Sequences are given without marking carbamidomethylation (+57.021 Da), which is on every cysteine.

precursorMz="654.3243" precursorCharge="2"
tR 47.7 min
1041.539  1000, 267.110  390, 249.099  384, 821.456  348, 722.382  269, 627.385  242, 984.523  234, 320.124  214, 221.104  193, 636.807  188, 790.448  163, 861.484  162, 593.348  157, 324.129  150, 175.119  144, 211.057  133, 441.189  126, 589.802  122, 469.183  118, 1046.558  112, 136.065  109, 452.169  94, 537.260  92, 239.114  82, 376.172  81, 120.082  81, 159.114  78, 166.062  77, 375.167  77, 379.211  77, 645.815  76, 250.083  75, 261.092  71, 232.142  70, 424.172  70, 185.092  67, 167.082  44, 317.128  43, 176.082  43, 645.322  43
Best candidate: EHGYVETIFGR [near certain]
Modifications: none; Mass error: +2.6 ppm; Intensity explained: 59%; Bonds covered: 9 of 10; Species: Brucella abortus; Observed mass: 1306.634 Da
Peaks accounted for: 120.082 (imm(F)) | 175.119 (y1) | 232.142 (y2) | 239.114 (a2) | 249.099 (b2-H2O) | 267.110 (b2) | 324.129 (b3) | 379.211 (y3) | 469.183 (b4-H2O) | 589.802 (y10 2+) | 593.348 (y5) | 645.322 (p-H2O 2+) | 645.815 (p-NH3 2+) | 722.382 (y6) | 821.456 (y7) | 984.523 (y8) | 1041.539 (y9)

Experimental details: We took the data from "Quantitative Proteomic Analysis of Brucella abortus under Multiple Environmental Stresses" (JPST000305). The sample derives from Brucella abortus. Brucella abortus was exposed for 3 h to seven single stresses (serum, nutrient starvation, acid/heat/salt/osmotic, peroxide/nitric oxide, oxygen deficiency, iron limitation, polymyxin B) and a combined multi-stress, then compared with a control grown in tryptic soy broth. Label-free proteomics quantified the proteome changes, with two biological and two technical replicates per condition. Recorded for this sample: strain: 104-M; material: cells. Cleavage enzyme: trypsin. Spectra were acquired on Q Exactive.